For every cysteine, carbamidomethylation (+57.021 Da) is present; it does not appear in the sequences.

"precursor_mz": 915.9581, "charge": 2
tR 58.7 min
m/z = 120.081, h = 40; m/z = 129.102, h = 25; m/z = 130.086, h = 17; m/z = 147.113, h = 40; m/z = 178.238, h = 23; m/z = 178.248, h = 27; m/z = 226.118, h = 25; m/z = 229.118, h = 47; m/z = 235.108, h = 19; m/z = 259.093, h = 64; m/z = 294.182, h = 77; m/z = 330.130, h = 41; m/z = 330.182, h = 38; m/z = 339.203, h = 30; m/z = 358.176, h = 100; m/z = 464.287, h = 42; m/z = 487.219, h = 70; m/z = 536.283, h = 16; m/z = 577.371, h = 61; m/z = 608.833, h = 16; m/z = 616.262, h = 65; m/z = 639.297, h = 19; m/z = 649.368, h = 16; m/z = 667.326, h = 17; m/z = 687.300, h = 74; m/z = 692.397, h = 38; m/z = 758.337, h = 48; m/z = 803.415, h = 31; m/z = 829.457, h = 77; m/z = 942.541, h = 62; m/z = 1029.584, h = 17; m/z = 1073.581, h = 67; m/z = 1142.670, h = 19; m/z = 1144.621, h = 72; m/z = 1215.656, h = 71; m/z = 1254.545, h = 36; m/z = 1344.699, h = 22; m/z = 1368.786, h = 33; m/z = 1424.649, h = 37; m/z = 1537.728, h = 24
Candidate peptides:
* (pyro)-QFVEEAAMLHDIGIFK, 99%
Mods: cyclisation to pyroglutamate on the N-terminus; Elemental formula: C85H127N19O24S; Mass error: -0.3 ppm; Backbone bonds with an ion: 13 of 15; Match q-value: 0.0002; Residues whose order the peaks leave open: Q1-V3
Labelled peaks:
- b3, 358.176
- y7, 829.457
- y2, 294.182
- b6, 687.300
- y10, 1144.621
- y11, 1215.656
- b4, 487.219
- y9, 1073.581
- b5, 616.262
- int. EE, 259.093
- y8, 942.541
- y5, 577.371
- b7, 758.337
- int. VE, 229.118
- y4, 464.287
- int. EEA, 330.130
- y1, 147.113
- Imm-F, 120.081
- y6, 692.397
- a3, 330.182
- b13, 1424.649
- b11, 1254.545
- y1-H2O, 129.102
- b14, 1537.728
- y12, 1344.699
- y1-NH3, 130.086

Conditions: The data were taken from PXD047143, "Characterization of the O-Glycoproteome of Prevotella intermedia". Organism: Prevotella intermedia ATCC 25611 = DSM 20706. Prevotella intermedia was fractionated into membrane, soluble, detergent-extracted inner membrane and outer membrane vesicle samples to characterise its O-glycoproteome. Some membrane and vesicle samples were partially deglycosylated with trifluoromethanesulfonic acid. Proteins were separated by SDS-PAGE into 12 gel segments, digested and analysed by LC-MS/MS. Recorded for this sample: strain: ATCC 25611. Proteins were digested with trypsin. Mass spectrometer Orbitrap Fusion Lumos, fragmentation HCD.